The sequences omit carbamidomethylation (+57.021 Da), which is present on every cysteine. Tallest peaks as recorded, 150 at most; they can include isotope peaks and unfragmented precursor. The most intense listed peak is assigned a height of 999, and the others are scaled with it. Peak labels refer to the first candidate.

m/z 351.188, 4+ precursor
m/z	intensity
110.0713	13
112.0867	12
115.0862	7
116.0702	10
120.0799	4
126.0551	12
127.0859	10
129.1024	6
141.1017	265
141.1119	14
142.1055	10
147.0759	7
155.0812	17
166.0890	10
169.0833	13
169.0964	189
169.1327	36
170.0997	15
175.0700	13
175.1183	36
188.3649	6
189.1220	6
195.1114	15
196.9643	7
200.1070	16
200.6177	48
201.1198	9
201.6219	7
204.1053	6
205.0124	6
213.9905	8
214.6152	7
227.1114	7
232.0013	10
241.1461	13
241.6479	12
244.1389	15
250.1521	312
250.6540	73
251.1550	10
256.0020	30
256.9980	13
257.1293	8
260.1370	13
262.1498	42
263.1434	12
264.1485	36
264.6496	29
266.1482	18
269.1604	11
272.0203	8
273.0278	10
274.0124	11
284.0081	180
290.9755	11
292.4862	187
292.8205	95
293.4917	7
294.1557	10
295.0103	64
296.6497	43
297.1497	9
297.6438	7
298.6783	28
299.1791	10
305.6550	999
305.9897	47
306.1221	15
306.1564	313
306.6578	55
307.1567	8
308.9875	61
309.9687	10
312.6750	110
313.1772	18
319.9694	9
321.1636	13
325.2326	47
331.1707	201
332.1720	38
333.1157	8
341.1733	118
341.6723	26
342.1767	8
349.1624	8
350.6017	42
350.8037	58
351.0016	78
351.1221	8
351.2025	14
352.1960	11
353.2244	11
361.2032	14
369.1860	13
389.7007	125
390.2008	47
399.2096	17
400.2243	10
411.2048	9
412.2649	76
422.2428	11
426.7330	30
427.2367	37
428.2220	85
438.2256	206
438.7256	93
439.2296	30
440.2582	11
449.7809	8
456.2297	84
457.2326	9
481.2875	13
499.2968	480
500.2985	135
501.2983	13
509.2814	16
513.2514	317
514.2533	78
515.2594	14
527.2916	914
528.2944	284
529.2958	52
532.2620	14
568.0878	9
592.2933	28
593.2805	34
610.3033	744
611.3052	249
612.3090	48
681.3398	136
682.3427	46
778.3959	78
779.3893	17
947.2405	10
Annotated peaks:
175.1183 y1
262.1498 y2
399.2096 y3
200.1070 y3++
456.2297 y4
513.2514 y5
257.1293 y5++
610.3033 y6
305.6550 y6++
204.1053 y6+++
681.3398 y7
341.1733 y7++
778.3959 y8
389.7007 y8++
260.1370 y8+++
438.2256 y9++
292.4862 y9+++
175.0700 b2
331.1707 b3
166.0890 b3++
428.2220 b4
214.6152 b4++
527.2916 b5
264.1485 b5++
312.6750 b6++
361.2032 b7++
244.1389 y2-H2O
592.2933 y6-H2O
593.2805 y6-NH3
296.6497 y6-H2O++
509.2814 b5-H2O
147.0759 a2
499.2968 a5
127.0859 int PG-CO
141.1017 int PA-CO
155.0812 int PG
169.0964 int PA
195.1114 int PP
266.1482 int PPA
349.1624 int PGGH
440.2582 int SRPV
110.0713 imm(H)
112.0867 imm(R-NH3)
142.1055 int PA-CO 13C
170.0997 int PA 13C
292.8205 y9+++ 13C
297.1497 y6-H2O++ 13C
306.1564 y6++ 13C
306.6578 y6++ 13C2
307.1567 y6++ 13C3
313.1772 b6++ 13C
332.1720 b3 13C
341.6723 y7++ 13C
342.1767 y7++ 13C2
390.2008 y8++ 13C
438.7256 y9++ 13C
439.2296 y9++ 13C2
457.2326 y4 13C
500.2985 a5 13C
501.2983 a5 13C2
514.2533 y5 13C
515.2594 y5 13C2
528.2944 b5 13C
529.2958 b5 13C2
611.3052 y6 13C
612.3090 y6 13C2
682.3427 y7 13C
Rank 1: SSRPVPPAPGGHSR
Confidence in the match: secure
Mods: none
Molecular formula: C59H96N22O18
Calculated mass: 1400.7273 Da
Bond coverage: 12 of 13
Source protein: Transmembrane protein 108 (TMEM108, Q6UXF1)
Species: Homo sapiens
Order taken from the database: none

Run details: Species of origin: Homo sapiens. Frag. method: HCD.